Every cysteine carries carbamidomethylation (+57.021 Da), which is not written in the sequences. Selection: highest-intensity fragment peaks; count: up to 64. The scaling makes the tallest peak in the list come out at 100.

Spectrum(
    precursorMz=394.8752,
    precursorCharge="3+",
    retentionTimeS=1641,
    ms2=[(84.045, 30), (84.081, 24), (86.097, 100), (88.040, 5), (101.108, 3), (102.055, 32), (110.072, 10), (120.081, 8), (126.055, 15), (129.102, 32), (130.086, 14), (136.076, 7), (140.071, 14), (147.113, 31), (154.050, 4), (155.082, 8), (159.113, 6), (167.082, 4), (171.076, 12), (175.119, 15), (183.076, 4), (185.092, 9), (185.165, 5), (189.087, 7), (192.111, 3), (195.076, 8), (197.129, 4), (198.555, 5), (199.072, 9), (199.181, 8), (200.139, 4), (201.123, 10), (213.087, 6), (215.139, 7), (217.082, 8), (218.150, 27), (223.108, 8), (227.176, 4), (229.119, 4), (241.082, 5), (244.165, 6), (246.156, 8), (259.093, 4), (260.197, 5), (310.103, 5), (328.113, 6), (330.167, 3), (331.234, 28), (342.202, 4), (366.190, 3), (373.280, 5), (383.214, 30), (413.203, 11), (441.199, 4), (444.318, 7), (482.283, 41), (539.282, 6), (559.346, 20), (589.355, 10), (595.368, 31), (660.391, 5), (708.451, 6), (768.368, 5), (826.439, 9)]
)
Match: ESEEIIVHAR - secure
Mods: none | Chemical formula: C50H83N15O18 | Calculated mass: 1181.6041 Da | Precursor mass error: -0.2 ppm | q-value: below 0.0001 | Protein: Titin (A0A5K4F423) | Precursor neutral mass: 1181.604 Da | Stretches of unproven order: E1-S2
Marked peaks:
* 175.119 = y1 +R
* 246.156 = y2 +A
* 383.214 = y3 +H
* 192.111 = y3(2+)
* 482.283 = y4 +V
* 595.368 = y5 +I
* 708.451 = y6 +I
* 217.082 = b2 +ES
* 366.190 = y3-NH3
* 199.072 = b2-H2O
* 328.113 = b3-H2O
* 102.055 = a1
* 189.087 = a2
* 84.045 = imm(E-H2O)
* 86.097 = imm(L/I)
* 110.072 = imm(H)

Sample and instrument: Biological source: Schistosoma mansoni. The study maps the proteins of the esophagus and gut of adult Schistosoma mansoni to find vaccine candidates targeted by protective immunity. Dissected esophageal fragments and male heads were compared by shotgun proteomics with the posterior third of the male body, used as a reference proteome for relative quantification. The digest was prepared with trypsin.